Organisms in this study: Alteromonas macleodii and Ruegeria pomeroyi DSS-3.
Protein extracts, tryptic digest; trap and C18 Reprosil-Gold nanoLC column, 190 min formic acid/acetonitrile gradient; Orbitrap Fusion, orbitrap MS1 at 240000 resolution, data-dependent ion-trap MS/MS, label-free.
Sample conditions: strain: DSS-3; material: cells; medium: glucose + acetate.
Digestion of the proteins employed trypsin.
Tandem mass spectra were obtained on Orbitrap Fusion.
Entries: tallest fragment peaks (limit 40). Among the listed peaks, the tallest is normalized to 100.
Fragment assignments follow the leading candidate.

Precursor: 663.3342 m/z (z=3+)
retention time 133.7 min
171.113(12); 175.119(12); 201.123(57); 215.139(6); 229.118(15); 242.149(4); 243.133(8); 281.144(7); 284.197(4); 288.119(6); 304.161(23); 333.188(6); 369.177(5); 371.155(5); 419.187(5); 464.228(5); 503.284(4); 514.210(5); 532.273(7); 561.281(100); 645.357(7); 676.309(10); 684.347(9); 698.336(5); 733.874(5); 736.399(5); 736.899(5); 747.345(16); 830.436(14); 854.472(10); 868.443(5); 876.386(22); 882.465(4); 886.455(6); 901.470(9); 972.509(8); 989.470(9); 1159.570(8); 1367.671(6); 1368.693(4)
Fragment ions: y1 +R = 175.119; y3 +TG = 333.188; y4 +M = 464.228; y5 +P = 561.281; y5 2+ = 281.144; y6 +D = 676.309; y7 +A = 747.345; y8 +E = 876.386; y9 +I = 989.470; y11 +GL = 1159.570; y14 2+ +TVL = 736.899; b2 +DI = 229.118; b9 = 886.455; b4-H2O = 369.177; b7-H2O = 698.336; b9-H2O = 868.443; a2 = 201.123; IT internal = 215.139; IE internal = 243.133; LGL internal = 284.197; TGE internal = 288.119
Match: DITGETVLGLIEADPMTGR
Probability correct: 90%
Theoretical neutral mass: 1986.9932 Da; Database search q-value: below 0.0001; Species: Ruegeria pomeroyi; Measured neutral mass: 1986.981 Da
Apparently also in the isolation window: VAADDILRPGTEEVLVAAGQLIDER/4 at m/z 663.35, with b2 = 171.113; b3 = 242.149; y2 = 304.161; y3 = 419.187; y4 = 532.273; y5 = 645.357; y7 = 830.436; b8 = 854.472; y8 = 901.470; y9 = 972.509; b13 = 1367.671